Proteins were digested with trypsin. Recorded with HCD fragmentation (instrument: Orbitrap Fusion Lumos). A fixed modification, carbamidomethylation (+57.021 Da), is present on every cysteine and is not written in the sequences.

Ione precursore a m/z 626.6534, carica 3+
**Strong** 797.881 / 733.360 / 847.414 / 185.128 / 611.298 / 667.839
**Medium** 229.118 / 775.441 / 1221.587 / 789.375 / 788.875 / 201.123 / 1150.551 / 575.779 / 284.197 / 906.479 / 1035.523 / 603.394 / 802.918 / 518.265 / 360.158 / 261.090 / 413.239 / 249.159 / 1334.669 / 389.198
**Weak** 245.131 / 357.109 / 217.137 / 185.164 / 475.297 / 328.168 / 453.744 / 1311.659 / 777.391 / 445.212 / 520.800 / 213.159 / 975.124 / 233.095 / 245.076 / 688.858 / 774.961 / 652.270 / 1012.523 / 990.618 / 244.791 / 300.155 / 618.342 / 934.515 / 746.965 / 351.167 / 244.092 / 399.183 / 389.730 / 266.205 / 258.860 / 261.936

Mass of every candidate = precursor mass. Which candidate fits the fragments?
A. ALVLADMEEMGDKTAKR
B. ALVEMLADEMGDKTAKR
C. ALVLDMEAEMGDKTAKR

B fits best. How many b and y ions does each candidate match? 11 for A, 19 for B and 11 for C.

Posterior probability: 99%
Fragment ions:
y4: 475.30
y5: 603.39
y7: 775.44
y8: 906.48
y8 2+: 453.74
y9: 1035.52
y9 2+: 518.27
y10: 1150.55
y10 2+: 575.78
y11: 1221.59
y11 2+: 611.30
y12: 1334.67
y12 2+: 667.84
y13 2+: 733.36
y14 2+: 797.88
y15 2+: 847.41
b2: 185.13
b3: 284.20
b4: 413.24
y14-H2O 2+: 788.88
y14-NH3 2+: 789.38
int(LV-CO): 185.16
int(VE-CO): 201.12
int(LV): 213.16
int(ML-CO): 217.14
int(VE): 229.12
int(EM-CO): 233.10
int(DE): 245.08
int(ML): 245.13
int(EM): 261.09
int(LAD): 300.16
int(VEM): 360.16
int(EMLA): 445.21